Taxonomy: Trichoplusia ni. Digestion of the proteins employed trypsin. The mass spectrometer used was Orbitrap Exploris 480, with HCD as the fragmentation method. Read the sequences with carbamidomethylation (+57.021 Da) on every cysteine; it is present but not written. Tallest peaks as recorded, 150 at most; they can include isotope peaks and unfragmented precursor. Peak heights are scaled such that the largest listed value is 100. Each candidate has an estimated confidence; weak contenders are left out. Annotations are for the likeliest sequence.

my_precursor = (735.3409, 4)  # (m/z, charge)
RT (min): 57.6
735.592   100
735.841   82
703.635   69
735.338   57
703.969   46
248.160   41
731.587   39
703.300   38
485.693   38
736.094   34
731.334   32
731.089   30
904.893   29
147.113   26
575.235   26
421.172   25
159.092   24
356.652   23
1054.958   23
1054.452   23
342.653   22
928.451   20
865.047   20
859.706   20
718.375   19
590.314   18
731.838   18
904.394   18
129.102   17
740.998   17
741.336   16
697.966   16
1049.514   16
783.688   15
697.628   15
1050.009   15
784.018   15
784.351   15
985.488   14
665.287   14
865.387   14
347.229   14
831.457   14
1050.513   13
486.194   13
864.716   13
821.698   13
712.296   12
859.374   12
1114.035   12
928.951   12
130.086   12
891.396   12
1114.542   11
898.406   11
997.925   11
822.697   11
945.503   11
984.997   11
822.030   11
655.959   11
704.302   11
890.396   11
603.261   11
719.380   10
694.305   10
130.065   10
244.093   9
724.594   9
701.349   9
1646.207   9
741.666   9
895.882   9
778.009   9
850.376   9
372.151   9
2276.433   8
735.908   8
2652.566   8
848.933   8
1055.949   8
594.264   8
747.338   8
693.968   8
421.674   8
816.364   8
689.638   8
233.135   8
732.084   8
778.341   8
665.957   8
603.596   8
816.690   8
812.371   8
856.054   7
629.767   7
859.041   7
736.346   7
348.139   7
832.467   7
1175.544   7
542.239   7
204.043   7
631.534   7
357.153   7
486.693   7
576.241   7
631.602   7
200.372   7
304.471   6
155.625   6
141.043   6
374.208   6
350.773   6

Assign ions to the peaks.
147.113 y1; 248.160 y2; 347.229 y3; 590.314 y5; 718.375 y6; 831.457 y7; 945.503 y8; 928.451 y15 2+; 984.997 y16 2+; 1049.514 y17 2+; 1114.035 y18 2+; 204.043 b1; 575.235 b4; 712.296 b5; 356.652 b5 2+; 421.172 b6 2+; 485.693 b7 2+; 542.239 b8 2+; 904.394 b14 2+; 603.261 b14 3+; 665.287 b15 3+; 1054.452 b16 2+; 703.300 b16 3+; 740.998 b17 3+; 783.688 b18 3+; 821.698 b19 3+; 864.716 b20 3+; 129.102 y1-H2O; 130.086 y1-NH3; 701.349 y6-NH3; 348.139 b5-NH3 2+; 895.882 b14-NH3 2+; 731.089 precursor-NH3 4+; 735.338 precursor 4+; 244.093 internal-NE; 372.151 internal-QNE; 159.092 immonium W; 357.153 b5 2+ iso1; 421.674 b6 2+ iso1; 486.194 b7 2+ iso1; 486.693 b7 2+ iso2; 576.241 b4 iso1; 603.596 b14 3+ iso1; 703.635 b16 3+ iso1; 703.969 b16 3+ iso2; 704.302 b16 3+ iso3; 719.380 y6 iso1; 731.334 precursor-NH3 4+ iso1; 731.587 precursor-NH3 4+ iso2; 731.838 precursor-NH3 4+ iso3; 735.592 precursor 4+ iso1; 735.841 precursor 4+ iso2; 736.094 precursor 4+ iso3; 741.336 b17 3+ iso1; 741.666 b17 3+ iso2; 784.018 b18 3+ iso1; 784.351 b18 3+ iso2; 822.030 b19 3+ iso1; 832.467 y7 iso1; 865.047 b20 3+ iso1; 865.387 b20 3+ iso2; 904.893 b14 2+ iso1; 928.951 y15 2+ iso1; 1050.009 y17 2+ iso1; 1050.513 y17 2+ iso2; 1054.958 b16 2+ iso1; 1114.542 y18 2+ iso1

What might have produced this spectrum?
[+43.0058]-CRSQHEELCHRDGVWNLQNEVTK [0.85]; none of these [0.15]

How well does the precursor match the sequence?
theoretical_mz=735.3412; error=-0.5 ppm.

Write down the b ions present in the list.
b1, b4, b5, b6, b7, b8, b14, b15, b16, b17, b18, b19 and b20.